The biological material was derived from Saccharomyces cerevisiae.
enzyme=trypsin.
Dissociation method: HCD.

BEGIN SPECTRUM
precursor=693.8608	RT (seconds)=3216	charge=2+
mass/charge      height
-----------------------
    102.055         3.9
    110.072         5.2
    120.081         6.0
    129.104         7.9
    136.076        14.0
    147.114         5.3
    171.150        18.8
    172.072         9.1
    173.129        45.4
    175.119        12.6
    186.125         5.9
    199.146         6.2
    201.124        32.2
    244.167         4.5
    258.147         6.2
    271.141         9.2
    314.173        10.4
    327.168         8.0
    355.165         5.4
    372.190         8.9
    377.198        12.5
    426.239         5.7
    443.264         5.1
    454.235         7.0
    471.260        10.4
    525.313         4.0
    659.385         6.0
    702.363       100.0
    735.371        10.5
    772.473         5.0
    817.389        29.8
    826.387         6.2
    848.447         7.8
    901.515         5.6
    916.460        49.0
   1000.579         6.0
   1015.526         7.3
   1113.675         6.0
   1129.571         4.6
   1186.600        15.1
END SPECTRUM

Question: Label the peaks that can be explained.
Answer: VV-CO internal (171.150), GN internal (172.072), a2 (173.129), y1 (175.119), VV internal (199.146), b2 (201.124), b3 (258.147), GNV internal (271.141), VVD internal (314.173), b4-NH3 (355.165), b4 (372.190), y3 (377.198), a5 (443.264), b5-NH3 (454.235), b5 (471.260), y6 (702.363), y7 (817.389), y8 (916.460), y9 (1015.526), y10 (1129.571), y11 (1186.600)

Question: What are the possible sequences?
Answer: SLGNVVDPIDMAR, confident